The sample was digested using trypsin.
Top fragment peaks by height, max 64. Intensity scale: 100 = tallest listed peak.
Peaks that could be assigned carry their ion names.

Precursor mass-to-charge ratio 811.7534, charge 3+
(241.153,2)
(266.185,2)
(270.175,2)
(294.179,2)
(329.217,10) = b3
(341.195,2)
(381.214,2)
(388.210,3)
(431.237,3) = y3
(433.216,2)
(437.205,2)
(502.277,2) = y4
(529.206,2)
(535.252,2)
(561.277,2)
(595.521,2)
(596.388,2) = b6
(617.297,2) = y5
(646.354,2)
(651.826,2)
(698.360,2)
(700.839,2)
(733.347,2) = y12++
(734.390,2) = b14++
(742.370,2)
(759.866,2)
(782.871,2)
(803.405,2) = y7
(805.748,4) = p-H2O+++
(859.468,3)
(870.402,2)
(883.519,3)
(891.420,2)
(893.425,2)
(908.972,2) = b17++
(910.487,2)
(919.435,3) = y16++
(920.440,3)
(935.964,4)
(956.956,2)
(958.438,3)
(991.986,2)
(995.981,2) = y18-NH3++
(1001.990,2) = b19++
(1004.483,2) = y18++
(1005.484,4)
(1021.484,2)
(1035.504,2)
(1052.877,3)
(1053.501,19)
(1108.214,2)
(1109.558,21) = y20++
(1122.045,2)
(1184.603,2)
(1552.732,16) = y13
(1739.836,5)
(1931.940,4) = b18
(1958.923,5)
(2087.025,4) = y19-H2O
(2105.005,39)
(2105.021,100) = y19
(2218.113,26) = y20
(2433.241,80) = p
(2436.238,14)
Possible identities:
#1 SKLPGIVADSRDDLYVSDAFHK: 0.99
Theoretical neutral mass: 2432.2336 Da
Error: +2.0 ppm
Matched intensity: 64%
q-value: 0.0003